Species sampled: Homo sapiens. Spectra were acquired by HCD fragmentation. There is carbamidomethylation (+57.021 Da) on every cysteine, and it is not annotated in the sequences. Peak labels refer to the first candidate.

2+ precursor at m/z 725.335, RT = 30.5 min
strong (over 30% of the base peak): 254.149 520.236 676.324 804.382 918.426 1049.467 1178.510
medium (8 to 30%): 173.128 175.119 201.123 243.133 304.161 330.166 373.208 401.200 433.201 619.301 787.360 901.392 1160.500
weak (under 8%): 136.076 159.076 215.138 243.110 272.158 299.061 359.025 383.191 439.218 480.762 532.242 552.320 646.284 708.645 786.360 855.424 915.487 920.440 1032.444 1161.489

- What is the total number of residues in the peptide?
  Peptide length = 13 residues.

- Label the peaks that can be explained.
  175.119 = y1 +R, 304.161 = y2 +E, 433.201 = y3 +E, 520.236 = y4 +S, 619.301 = y5 +V, 676.324 = y6 +G, 804.382 = y7 +Q, 918.426 = y8 +N, 1049.467 = y9 +M, 1178.510 = y10 +E, 159.076 = b2 +AS, 272.158 = b3 +L, 401.200 = b4 +E, 532.242 = b5 +M, 646.284 = b6 +N, 787.360 = y7-NH3, 901.392 = y8-NH3, 1032.444 = y9-NH3, 1160.500 = y10-H2O, 1161.489 = y10-NH3, 254.149 = b3-H2O, 383.191 = b4-H2O, 373.208 = a4, 173.128 = internal SL-CO, 201.123 = internal SL, 215.138 = internal LE-CO, 243.110 = internal NQ, 243.133 = internal LE, 330.166 = internal SLE

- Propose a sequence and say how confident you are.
  1. ASLEMNQGVSEER: confident

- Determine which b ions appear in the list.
  b2, b3, b4, b5 and b6.